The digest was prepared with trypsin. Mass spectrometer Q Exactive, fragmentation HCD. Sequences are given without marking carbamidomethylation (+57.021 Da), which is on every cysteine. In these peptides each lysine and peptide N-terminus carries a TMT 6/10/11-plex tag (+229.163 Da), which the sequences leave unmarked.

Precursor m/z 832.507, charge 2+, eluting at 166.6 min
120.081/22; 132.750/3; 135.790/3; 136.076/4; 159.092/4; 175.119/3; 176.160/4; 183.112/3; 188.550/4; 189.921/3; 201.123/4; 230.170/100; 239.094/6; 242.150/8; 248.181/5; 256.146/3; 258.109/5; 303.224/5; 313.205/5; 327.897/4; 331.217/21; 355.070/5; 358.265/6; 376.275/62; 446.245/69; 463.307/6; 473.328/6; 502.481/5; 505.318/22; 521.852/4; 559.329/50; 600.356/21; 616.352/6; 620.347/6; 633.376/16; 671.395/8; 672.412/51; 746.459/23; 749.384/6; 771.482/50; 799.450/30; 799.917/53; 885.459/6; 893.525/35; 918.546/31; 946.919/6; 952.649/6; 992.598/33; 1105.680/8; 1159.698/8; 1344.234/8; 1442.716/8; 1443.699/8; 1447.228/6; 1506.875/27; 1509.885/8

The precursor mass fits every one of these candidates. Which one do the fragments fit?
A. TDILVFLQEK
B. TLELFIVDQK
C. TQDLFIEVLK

A = TDILVFLQEK. Count of matched b and y ions: 14 for A, 2 for B and 2 for C.

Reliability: 0.99
Peaks accounted for: 230.170 whole tag; 446.245 b(2); 376.275 y(1); 672.412 b(4); 771.482 b(5); 559.329 b(3); 893.525 y(5); 992.598 y(6); 918.546 b(6); 746.459 y(4); 120.081 immonium F; 505.318 y(2); 331.217 b(1); 633.376 y(3); 1105.680 y(7); 242.150 internal LQ; 1159.698 b(8); 616.352 y(3)-NH3; 358.265 y(1)-H2O; 303.224 a(1); 258.109 internal QE